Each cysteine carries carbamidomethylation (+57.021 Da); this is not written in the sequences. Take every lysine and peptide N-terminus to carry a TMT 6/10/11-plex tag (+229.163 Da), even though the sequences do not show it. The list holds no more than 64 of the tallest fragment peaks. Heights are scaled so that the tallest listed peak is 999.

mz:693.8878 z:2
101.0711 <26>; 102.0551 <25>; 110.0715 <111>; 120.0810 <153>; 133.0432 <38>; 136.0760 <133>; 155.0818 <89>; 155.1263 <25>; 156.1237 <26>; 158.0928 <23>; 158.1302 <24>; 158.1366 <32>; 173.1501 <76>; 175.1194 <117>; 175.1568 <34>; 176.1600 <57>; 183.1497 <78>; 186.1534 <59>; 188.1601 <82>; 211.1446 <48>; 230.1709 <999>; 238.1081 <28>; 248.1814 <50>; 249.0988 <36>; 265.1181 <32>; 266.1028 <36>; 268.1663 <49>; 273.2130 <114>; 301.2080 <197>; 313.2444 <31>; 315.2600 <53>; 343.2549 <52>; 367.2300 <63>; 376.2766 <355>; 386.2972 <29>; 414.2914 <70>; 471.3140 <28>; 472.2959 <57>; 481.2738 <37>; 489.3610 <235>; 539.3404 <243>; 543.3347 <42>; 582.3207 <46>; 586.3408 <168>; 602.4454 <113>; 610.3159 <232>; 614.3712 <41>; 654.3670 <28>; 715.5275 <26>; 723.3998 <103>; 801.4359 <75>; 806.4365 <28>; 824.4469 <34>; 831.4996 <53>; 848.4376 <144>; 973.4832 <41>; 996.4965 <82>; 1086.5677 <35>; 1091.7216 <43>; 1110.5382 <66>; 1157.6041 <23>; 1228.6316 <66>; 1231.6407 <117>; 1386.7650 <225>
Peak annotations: 376.2766 (y1+), 539.3404 (y2+), 654.3670 (y3+), 801.4359 (y4+), 973.4832 (y6+), 1086.5677 (y7+), 301.2080 (b1+), 414.2914 (b2+), 471.3140 (b3+), 586.3408 (b4+), 848.4376 (b6+), 273.2130 (a1+), 386.2972 (a2+), 1386.7650 (prec+), 120.0810 (Imm-F), 136.0760 (Imm-Y), 230.1709 (whole tag)
Likeliest peptide: ALGDFDYK
Probability correct: 0.99
Could also be: none found
Molecular formula: C59[13C]8H101N11[15N]2O18
Theoretical neutral mass: 1385.7597 Da
Bond coverage: 7 of 7
Source protein: Protein phosphatase 1A (PPM1A, P35813)
Protein positions: 196-203
Precursor neutral mass: 1385.761 Da

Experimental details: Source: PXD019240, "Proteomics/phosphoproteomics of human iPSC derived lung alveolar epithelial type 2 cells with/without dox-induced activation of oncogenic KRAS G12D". Organism of origin: Homo sapiens. Sample details: strain: iPSC line with NKX2-1 GFP and SFTPC tdTomato reporters; material: iPSC-derived alveolar epithelial type 2 cells; genotype: doxycycline-inducible KRAS G12D in AAVS1; extract: whole proteome; tmt mix: doxycycline vs vehicle. The proteins had been digested by trypsin. For these measurements the instrument was Q Exactive HF-X. The peak lists were processed by MaxQuant, which moves fragments of known charge to their 1+ m/z.